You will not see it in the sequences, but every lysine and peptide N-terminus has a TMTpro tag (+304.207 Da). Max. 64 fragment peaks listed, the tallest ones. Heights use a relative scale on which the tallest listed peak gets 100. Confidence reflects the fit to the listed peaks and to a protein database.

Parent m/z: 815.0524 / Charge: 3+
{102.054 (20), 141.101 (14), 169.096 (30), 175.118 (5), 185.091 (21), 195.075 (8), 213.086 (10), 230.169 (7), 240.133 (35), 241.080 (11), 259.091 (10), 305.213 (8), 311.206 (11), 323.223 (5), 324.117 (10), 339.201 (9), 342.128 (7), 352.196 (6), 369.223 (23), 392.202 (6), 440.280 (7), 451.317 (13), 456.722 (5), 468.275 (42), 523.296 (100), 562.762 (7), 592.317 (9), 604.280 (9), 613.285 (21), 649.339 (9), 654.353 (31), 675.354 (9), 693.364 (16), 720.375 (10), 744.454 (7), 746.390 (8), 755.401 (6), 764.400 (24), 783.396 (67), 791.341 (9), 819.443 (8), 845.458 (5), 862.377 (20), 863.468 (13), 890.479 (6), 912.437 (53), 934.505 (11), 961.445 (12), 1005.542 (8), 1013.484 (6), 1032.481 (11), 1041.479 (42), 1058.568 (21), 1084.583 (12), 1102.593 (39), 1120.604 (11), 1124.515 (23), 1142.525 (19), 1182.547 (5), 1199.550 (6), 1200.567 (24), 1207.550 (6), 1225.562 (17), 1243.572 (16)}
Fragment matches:
175.118  y1
369.223  y3
523.296  y5
791.341  y7
862.377  y8
961.445  y9
1032.481  y10
1200.567  y12
468.275  b1
654.353  b2
783.396  b3
912.437  b4
1041.479  b5
1142.525  b6
1243.572  b7
352.196  y3-NH3
592.317  y6-H3PO4
693.364  y7-H3PO4
764.400  y8-H3PO4
863.468  y9-H3PO4
934.505  y10-H3PO4
1005.542  y11-H3PO4
1102.593  y12-H3PO4
1124.515  b6-H2O
1225.562  b7-H2O
440.280  a1
755.401  a3
1013.484  a5
141.101  internal PA-CO
169.096  internal PA
240.133  internal PAA
241.080  internal EE-H2O
259.091  internal EE
339.201  internal PAAV
102.054  imm E
305.213  cleaved tag
Best match: YWEEETTPAAVATS[+79.9663]PGPPR, probability 0.98
Monoisotopic mass: 2442.1429 Da | Precursor mass error: -3.1 ppm | Explained intensity: 75% | Bond coverage: 14 of 18 | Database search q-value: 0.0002 | Neutral mass: 2442.135 Da

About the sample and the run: Experimental condition: fraction: 5. Cleaved with trypsin. The fragments were produced by HCD.